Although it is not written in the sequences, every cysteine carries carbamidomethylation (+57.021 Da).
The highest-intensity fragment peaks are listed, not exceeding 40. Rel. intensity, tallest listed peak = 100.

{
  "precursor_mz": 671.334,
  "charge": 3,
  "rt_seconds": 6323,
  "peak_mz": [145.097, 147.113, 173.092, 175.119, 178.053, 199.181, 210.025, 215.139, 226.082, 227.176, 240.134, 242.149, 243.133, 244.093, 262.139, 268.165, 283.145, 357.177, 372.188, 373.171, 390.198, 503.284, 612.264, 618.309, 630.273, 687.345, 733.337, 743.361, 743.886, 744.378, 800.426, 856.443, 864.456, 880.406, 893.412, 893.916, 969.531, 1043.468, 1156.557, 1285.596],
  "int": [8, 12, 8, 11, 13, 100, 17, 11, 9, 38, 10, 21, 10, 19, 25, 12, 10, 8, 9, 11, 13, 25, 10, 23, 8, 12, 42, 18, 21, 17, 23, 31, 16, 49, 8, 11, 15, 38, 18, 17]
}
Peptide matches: {"ILENEKEIYFDDLQDK": "99%"}
Modified residues: none | Chemical formula: C90H138N20O32 | Calculated mass: 2010.9786 Da | From protein: Uncharacterized protein (LtaPh_1912651, A0A640KEC3)
Ion assignments: 147.113 -> y1, 262.139 -> y2, 390.198 -> y3, 503.284 -> y4, 618.309 -> y5, 733.337 -> y6, 880.406 -> y7, 1043.468 -> y8, 1156.557 -> y9, 1285.596 -> y10, 893.412 -> y14++, 227.176 -> b2, 856.443 -> b7, 969.531 -> b8, 372.188 -> y3-H2O, 373.171 -> y3-NH3, 199.181 -> a2, 215.139 -> internal LE-CO, 226.082 -> internal EN-H2O, 242.149 -> internal LQ, 243.133 -> internal LE, 244.093 -> internal EN, 357.177 -> internal LEN, 893.916 -> y14++ M+1

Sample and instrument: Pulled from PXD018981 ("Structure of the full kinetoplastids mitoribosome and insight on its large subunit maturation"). Organisms in this study: Leishmania tarentolae and Trypanosoma cruzi cruzi. The protease here was trypsin. Mass spectrometer Q Exactive, fragmentation HCD.